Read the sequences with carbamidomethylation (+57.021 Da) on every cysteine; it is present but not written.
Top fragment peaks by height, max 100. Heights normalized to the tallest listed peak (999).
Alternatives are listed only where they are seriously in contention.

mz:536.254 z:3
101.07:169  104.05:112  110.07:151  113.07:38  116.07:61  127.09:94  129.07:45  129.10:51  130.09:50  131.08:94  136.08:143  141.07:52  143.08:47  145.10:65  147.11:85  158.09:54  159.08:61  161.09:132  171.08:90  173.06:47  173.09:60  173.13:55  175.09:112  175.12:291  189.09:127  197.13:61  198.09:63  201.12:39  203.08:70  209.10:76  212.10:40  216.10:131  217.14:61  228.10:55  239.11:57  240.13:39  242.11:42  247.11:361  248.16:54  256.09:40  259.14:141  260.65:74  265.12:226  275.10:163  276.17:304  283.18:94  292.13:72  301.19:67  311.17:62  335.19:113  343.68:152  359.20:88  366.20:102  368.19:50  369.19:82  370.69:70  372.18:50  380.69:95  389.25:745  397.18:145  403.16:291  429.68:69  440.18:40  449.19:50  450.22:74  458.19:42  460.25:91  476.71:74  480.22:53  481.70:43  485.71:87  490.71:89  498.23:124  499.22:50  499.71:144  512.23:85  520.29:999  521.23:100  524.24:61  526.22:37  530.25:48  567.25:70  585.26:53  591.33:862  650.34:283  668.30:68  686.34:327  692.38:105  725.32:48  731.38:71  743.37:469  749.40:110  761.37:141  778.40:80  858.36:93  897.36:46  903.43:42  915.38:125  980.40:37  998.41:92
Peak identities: 175.12 = y1, 276.17 = y2, 389.25 = y3, 520.29 = y4, 260.65 = y4^2+, 591.33 = y5, 692.38 = y6, 749.40 = y7, 189.09 = b2, 397.18 = b4, 498.23 = b5, 585.26 = b6, 858.36 = b9, 429.68 = b9^2+, 915.38 = b10, 458.19 = b10^2+, 158.09 = y1-17, 259.14 = y2-17, 731.38 = y7-18, 366.20 = y7-18^2+, 903.43 = y9-18, 171.08 = b2-18, 242.11 = b3-18, 480.22 = b5-18, 567.25 = b6-18, 668.30 = b7-18, 725.32 = b8-18, 897.36 = b10-18, 449.19 = b10-18^2+, 998.41 = b11-18, 499.71 = b11-18^2+, 161.09 = a2, 369.19 = a4, 530.25 = parent-18^3+, 131.08 = int SA-28, 141.07 = int SA-18, 145.10 = int TA-28, 159.08 = int SA, 173.06 = int GD, 173.09 = int TA, 175.09 = int AM-28, 203.08 = int AM, 209.10 = int AH, 239.11 = int HT, 104.05 = imm(M), 110.07 = imm(H)
Sequence: TSAHTSTGDGTAMITR
How sure: high
Modifications: none
Monoisotopic mass: 1605.7417 Da
Matched intensity: 54%
Cleavages seen: 11 of 15
Protein match: Succinate dehydrogenase [ubiquinone] flavoprotein subunit, mitochondrial (SDHA, P31040)
Location: 267-282
Taxon: Homo sapiens
Precursor neutral mass: 1605.740 Da
Stretches of unproven order: T1-S2, A3-H4, T7-D9

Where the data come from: The sample under study is from Homo sapiens. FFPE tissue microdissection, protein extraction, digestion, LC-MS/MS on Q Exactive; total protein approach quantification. Conditions of this sample: material: colorectal tissue, microdissected cells (FFPE); clinical group: normal mucosa. Dissociation method: HCD.